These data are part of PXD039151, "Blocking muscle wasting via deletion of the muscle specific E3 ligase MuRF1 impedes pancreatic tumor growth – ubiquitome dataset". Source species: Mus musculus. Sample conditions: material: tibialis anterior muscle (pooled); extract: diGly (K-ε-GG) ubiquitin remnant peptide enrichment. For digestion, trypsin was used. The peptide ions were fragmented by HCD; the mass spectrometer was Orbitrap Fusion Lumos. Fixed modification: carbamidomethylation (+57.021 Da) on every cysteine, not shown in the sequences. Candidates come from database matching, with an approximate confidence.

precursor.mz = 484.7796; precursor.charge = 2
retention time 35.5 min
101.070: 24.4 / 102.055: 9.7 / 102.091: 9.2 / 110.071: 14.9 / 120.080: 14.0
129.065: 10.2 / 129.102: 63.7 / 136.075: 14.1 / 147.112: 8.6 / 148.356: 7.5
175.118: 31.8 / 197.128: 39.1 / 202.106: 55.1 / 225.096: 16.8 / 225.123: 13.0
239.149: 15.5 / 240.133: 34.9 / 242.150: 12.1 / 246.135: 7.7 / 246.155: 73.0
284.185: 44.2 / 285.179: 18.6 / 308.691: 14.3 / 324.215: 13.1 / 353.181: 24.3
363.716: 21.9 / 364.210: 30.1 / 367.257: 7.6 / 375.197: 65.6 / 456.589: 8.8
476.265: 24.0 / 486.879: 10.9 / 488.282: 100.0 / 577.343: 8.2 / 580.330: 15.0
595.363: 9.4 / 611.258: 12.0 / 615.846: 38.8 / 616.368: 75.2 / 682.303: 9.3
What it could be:
* [Gln->pyro-Glu]-QIQKLEAR (50%)
* [Gln->pyro-Glu]-QLQKLEAR (50%)
These differ only by I and L, which have the same mass.
Ions assigned for the first candidate: {"y1 +R": 175.118, "y2 +A": 246.155, "y3 +E": 375.197, "y4 +L": 488.282, "y5 +K": 616.368, "y5^2": 308.691, "b2 +[Gln->pyro-Glu]-QI": 225.123, "b3 +Q": 353.181, "y6-H2O^2": 363.716, "y6-NH3^2": 364.210, "a2": 197.128, "p-NH3^2": 476.265, "IQ internal": 242.150, "immonium Q": 101.070, "immonium E": 102.055}